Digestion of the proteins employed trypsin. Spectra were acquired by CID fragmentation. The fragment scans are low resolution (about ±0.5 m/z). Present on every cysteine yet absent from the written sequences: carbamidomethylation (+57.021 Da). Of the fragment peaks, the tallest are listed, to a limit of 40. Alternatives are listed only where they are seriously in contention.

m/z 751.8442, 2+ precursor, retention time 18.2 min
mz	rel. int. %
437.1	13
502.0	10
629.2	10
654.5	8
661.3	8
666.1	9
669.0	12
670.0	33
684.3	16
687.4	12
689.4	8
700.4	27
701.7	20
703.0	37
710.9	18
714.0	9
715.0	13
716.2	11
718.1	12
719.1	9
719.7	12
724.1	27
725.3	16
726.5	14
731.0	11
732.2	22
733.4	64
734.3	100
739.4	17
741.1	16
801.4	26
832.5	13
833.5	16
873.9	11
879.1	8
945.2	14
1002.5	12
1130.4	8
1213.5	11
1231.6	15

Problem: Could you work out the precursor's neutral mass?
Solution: 1501.674 Da, calculated as (m/z − 1.00728) × 2.

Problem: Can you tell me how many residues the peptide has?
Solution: Residues: 17.

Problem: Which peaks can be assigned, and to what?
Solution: y6+ (629.2), y7+ +A (700.4), y8+ +T (801.4), y13+ (1130.4), y16++ +ATA (687.4), b13+ (1002.5), b15+ +ND (1231.6), b9-H2O+ (684.3), b15-H2O+ (1213.5)

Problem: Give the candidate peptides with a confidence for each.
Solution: EATASGGGATAGANDPR - 99%